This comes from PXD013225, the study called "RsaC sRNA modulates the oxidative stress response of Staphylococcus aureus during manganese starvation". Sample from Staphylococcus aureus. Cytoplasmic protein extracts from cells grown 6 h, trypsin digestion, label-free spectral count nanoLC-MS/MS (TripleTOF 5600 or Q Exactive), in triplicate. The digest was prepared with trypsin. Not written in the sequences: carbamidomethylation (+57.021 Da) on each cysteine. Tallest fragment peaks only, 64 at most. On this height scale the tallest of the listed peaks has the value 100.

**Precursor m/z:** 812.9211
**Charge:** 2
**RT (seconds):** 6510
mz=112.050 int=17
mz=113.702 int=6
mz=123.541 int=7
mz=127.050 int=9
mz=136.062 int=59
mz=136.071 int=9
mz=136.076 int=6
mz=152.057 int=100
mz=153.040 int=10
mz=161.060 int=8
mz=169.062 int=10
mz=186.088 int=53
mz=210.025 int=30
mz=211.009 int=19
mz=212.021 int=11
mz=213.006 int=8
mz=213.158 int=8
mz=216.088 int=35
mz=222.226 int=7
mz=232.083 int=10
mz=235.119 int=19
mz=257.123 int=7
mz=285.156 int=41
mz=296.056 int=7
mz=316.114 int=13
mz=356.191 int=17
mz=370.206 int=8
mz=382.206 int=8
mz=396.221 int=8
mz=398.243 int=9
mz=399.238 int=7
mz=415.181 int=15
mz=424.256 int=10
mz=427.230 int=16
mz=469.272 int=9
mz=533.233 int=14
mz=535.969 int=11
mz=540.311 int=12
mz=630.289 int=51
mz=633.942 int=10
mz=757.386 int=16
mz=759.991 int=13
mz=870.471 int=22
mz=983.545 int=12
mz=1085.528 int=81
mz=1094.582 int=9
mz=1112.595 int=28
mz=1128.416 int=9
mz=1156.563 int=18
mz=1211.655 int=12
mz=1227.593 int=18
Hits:
- GQVLAAPGSITPHTEF (prob. 0.90)
Mods: none
Explained intensity: 34%
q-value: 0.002
Species: Staphylococcus aureus
Assignments: 1085.528 = y10, 186.088 = b2, 630.289 = y5, 285.156 = b3, 1156.563 = y11, 1227.593 = y12, 533.233 = y4, 1211.655 = b13-18, 540.311 = b6, 169.062 = b2-17, 469.272 = b5, 398.243 = b4